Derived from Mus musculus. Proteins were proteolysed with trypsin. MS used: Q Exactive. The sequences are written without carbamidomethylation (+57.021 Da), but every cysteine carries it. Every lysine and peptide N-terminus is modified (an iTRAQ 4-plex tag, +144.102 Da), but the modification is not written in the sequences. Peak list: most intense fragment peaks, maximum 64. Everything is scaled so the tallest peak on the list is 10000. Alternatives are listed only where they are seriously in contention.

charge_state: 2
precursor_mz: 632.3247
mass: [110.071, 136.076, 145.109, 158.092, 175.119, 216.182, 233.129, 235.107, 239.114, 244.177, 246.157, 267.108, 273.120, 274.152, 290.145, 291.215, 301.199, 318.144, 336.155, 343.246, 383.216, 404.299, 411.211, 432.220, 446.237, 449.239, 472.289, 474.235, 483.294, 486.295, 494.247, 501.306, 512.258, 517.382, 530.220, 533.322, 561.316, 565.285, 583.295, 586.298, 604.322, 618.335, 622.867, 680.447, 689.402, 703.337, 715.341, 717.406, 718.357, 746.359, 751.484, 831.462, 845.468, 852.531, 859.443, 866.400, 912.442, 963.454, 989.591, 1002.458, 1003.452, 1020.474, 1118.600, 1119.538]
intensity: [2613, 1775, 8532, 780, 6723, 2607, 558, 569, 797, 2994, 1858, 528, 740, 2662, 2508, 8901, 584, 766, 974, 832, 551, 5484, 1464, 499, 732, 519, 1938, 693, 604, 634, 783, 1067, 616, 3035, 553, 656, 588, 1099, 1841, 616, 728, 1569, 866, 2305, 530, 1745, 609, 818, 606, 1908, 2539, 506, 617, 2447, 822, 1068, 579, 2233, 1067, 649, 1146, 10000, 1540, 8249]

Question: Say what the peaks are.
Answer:
1020.47: y9
145.11: whole tag
175.12: y1
244.18: b1
216.18: a1
290.15: y2
963.45: y8
136.08: imm. Y
703.34: y6
618.34: b5
1003.45: y9-NH3
866.40: y7
717.41: b6
158.09: y1-NH3
318.14: internal-GPY
273.12: y2-NH3
533.32: a4
1002.46: y9-H2O
845.47: b7
561.32: b4
301.20: b2
530.22: y4-NH3

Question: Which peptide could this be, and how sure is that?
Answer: VGPYGVQEDR
P(correct): 0.99

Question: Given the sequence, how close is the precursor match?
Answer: Error -2.3 ppm vs. calculated m/z 632.3261.